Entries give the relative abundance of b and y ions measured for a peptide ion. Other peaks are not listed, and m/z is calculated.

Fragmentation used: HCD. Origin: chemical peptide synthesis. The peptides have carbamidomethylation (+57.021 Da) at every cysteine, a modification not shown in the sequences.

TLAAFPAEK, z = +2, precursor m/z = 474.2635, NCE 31
147.113 2 y1
215.139 51 b2
222.626 1 y4^2
276.155 9 y2
286.176 11 b3
296.160 2 y5^2
331.679 1 y6^2
347.193 5 y3
357.213 1 b4
367.198 1 y7^2
423.740 1 y8^2
444.245 100 y4
504.282 1 b5
591.314 23 y5
662.351 23 y6
733.388 88 y7
846.472 2 y8

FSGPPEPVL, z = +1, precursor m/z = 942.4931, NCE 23
292.129 1 b3
328.223 15 y3
389.182 4 b4
457.266 1 y4
486.235 3 b5
554.318 8 y5
615.277 100 b6
651.371 58 y6
708.393 55 y7
712.330 4 b7
795.425 4 y8
811.398 51 b8

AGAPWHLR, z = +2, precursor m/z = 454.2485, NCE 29
129.066 13 b2
175.119 6 y1
200.103 7 b3
288.203 6 y2
297.156 1 b4
306.174 3 y4^2
354.701 100 y5^2
390.219 13 y6^2
418.730 6 y7^2
425.262 24 y3
483.235 1 b5
611.341 21 y4
620.294 1 b6
708.394 46 y5
733.378 1 b7
779.431 3 y6
836.453 4 y7

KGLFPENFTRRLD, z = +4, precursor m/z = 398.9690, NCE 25
134.045 1 y1
186.124 1 b2
223.642 1 b4^2
272.168 1 b5^2
299.208 39 b3
330.693 1 y5^2
336.689 1 b6^2
383.200 65 y9^3
403.230 1 y3
404.227 5 y6^2
432.223 2 y10^3
446.276 42 b4
461.249 47 y7^2
517.769 3 b9^2
525.770 41 y8^2
543.329 3 b5
574.296 100 y9^2
647.831 1 y10^2
672.372 1 b6

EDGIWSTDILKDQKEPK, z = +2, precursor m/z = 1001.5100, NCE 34
147.113 15 y1
244.166 100 y2
245.077 10 b2
302.098 65 b3
415.182 20 b4
601.262 9 b5
629.362 24 y5
701.383 9 y12^2
744.389 21 y6
794.422 27 y13^2
872.484 24 y7
879.475 10 y15^2
985.568 20 y8
1098.652 12 y9
1213.679 18 y10
1314.726 19 y11
1401.758 36 y12
1587.838 19 y13

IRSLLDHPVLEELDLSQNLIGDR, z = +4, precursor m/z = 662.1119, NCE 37
175.119 41 y1
270.192 2 b2
290.146 9 y2
347.167 61 y3
418.243 27 b7^2
460.251 77 y4
466.769 13 b8^2
470.309 2 b4
516.303 52 b9^2
572.846 35 b10^2
573.336 52 y5
583.393 4 b5
611.004 3 b16^3
637.367 52 b11^2
687.378 56 y6
698.420 41 b6
701.888 77 b12^2
751.378 2 y13^2
758.430 15 b13^2
815.437 18 y7
815.944 100 b14^2
835.478 59 b7
872.486 5 b15^2
902.469 25 y8
916.002 3 b16^2
1015.553 3 y9
1031.600 9 b9
1037.052 2 b18^2
1130.580 2 y10
1144.684 3 b10
1273.726 2 b11

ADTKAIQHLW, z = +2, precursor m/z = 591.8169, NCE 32
187.071 55 b2
205.097 100 y1
288.119 18 b3
318.181 65 y2
416.214 18 b4
433.230 62 b8^2
448.261 9 y7^2
455.240 71 y3
487.251 58 b5
489.772 16 b9^2
498.785 19 y8^2
583.299 16 y4
600.335 44 b6

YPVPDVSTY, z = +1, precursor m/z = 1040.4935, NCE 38
182.081 13 y1
261.123 100 b2
283.129 20 y2
360.192 21 b3
370.161 5 y3
457.245 3 b4
572.271 11 b5
671.340 2 b6
681.309 15 y6

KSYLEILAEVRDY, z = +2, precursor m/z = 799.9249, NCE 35
182.081 7 y1
216.134 21 b2
297.108 3 y2
379.198 14 b3
453.209 12 y3
492.282 17 b4
552.278 65 y4
621.324 24 b5
651.874 4 b11^2
681.320 25 y5
709.388 9 b12^2
734.408 18 b6
752.357 73 y6
847.492 9 b7
865.441 100 y7
918.529 4 b8
978.525 80 y8
1047.572 5 b9
1107.568 91 y9
1146.641 2 b10
1220.652 45 y10
1383.715 26 y11
1470.747 21 y12

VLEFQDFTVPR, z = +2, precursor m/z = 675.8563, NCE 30
175.119 5 y1
213.160 85 b2
272.172 79 y2
342.202 37 b3
371.240 19 y3
431.725 3 y7^2
472.288 30 y4
489.271 5 b4
505.259 7 y8^2
569.780 1 y9^2
617.329 3 b5
619.356 45 y5
626.322 3 y10^2
734.383 73 y6
862.442 68 y7
980.472 1 b8
1009.510 96 y8
1079.541 1 b9
1138.553 100 y9
1251.637 8 y10

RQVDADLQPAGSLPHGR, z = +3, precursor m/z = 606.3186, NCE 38
175.119 3 y1
185.103 1 y3^2
232.140 3 y2
233.630 2 y4^2
250.135 1 b4^2
285.167 2 b2
285.653 1 b5^2
290.172 1 y5^2
343.167 1 b6^2
362.198 1 y7^2
369.199 2 y3
384.235 4 b3
397.717 1 y8^2
399.709 1 b7^2
446.243 4 y9^2
466.252 25 y4
499.262 17 b4
570.299 7 b5
579.336 4 y5
666.368 5 y6
685.326 100 b6
717.360 1 y14^2
723.390 24 y7
794.427 18 y8
798.410 19 b7
891.480 54 y9
926.469 18 b8
1019.538 1 y10